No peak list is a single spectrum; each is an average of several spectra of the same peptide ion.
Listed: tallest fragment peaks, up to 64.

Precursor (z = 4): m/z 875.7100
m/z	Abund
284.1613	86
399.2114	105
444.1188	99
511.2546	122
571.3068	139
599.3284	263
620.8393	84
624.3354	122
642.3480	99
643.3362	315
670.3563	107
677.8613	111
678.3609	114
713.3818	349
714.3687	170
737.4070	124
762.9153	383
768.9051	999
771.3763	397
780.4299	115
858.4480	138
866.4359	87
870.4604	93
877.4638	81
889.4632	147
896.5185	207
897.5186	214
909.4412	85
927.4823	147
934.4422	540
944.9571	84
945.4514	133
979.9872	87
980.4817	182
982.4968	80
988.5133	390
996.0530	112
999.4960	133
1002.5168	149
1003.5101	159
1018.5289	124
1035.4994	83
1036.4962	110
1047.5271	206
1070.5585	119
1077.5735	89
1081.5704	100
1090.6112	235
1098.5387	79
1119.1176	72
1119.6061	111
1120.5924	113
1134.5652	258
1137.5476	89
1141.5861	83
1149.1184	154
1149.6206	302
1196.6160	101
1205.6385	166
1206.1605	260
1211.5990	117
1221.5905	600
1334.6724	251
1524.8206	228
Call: SKLDTFIQHAVNAVPVSGTSLISSLYGDSLSHR - good
Mods: none | Elemental formula: C154H247N43O50 | Calculated monoisotopic mass: 3498.8107 Da | Intensity explained: 41% | Cleavages seen: 14 of 32 | Protein match: Transcriptional repressor PaaX (paaX, P76086) | Position in protein: 2-34 | Order taken from the database: S1-H9, P15-L21, G27-D28, S29-L30, S31-R33
Marked peaks: 399.2114 y3, 599.3284 y5, 771.3763 y7, 934.4422 y8, 1047.5271 y9, 1134.5652 y10, 1221.5905 y11, 1334.6724 y12, 988.5133 y19²⁺, 1070.5585 b9, 571.3068 b10²⁺, 620.8393 b11²⁺, 677.8613 b12²⁺, 713.3818 b13²⁺, 1524.8206 b14, 762.9153 b14²⁺, 1018.5289 b20-NH3²⁺, 284.1613 internal-PVS, 678.3609 b12²⁺ M+1

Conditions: Biological source: Escherichia coli. Which fragmentation method? HCD.